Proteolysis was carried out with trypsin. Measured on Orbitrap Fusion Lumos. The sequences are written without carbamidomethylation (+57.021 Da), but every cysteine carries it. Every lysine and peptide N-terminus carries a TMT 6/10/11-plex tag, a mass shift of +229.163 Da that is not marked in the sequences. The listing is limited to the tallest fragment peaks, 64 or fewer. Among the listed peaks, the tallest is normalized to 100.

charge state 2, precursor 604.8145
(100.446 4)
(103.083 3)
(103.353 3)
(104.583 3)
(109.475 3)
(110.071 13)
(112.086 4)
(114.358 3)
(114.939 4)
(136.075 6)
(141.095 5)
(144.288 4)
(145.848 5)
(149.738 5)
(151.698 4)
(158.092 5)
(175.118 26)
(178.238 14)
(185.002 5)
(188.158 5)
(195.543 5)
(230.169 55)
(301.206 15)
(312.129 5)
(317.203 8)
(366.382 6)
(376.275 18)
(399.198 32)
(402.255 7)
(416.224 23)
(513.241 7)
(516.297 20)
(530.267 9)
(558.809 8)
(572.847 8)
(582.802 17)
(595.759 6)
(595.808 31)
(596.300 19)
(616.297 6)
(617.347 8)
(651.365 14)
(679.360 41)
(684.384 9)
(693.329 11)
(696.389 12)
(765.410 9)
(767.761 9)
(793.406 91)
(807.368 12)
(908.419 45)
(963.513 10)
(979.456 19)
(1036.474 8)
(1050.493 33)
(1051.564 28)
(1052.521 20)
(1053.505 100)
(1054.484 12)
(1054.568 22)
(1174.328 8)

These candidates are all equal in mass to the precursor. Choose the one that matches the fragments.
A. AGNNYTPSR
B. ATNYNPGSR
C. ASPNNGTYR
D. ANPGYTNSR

Choice B, ATNYNPGSR. How many b and y ions match? 3 for A, 11 for B, 3 for C and 3 for D.

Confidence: 99%
Peak assignments: 175.118 -> y1, 416.224 -> y4, 530.267 -> y5, 693.329 -> y6, 807.368 -> y7, 908.419 -> y8, 301.206 -> b1, 402.255 -> b2, 516.297 -> b3, 679.360 -> b4, 793.406 -> b5, 158.092 -> y1-NH3, 399.198 -> y4-NH3, 513.241 -> y5-NH3, 651.365 -> a4, 765.410 -> a5, 595.808 -> p-H2O++, 596.300 -> p-NH3++, 112.086 -> immonium R-NH3, 136.075 -> immonium Y, 230.169 -> intact tag